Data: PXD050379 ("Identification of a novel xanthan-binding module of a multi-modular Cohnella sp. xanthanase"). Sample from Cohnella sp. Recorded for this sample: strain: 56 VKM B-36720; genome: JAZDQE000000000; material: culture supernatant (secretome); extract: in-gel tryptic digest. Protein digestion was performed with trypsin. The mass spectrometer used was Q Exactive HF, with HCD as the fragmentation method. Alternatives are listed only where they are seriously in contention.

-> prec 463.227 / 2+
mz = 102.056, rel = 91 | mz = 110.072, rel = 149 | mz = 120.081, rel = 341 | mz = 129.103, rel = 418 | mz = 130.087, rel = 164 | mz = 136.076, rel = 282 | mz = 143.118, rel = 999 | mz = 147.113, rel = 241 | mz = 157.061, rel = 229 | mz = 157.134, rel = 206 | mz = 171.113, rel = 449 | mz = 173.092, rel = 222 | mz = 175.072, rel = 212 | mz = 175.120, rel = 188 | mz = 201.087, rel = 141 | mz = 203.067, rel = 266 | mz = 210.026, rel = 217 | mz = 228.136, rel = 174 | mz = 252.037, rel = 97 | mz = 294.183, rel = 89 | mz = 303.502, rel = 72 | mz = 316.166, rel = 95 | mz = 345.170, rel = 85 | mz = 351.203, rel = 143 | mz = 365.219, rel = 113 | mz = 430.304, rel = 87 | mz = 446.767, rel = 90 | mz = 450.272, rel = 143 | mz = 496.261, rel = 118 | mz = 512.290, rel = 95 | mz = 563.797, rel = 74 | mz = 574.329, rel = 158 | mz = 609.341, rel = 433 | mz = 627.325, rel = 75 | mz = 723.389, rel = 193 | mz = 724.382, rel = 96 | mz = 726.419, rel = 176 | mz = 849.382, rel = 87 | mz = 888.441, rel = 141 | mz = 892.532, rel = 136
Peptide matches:
  SDNPFAFK - 0.99
Mods: none | Molecular formula: C43H60N10O13 | Cleavages seen: 6 of 7 | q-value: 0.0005 | Observed mass: 924.439 Da
Marked peaks: immonium F (120.081), y1-H2O (129.103), y1-NH3 (130.087), y1 (147.113), a2 (175.072), b2 (203.067), y2 (294.183), internal-PFA (316.166), y3 (365.219), y4 (512.290), y5 (609.341), y6 (723.389)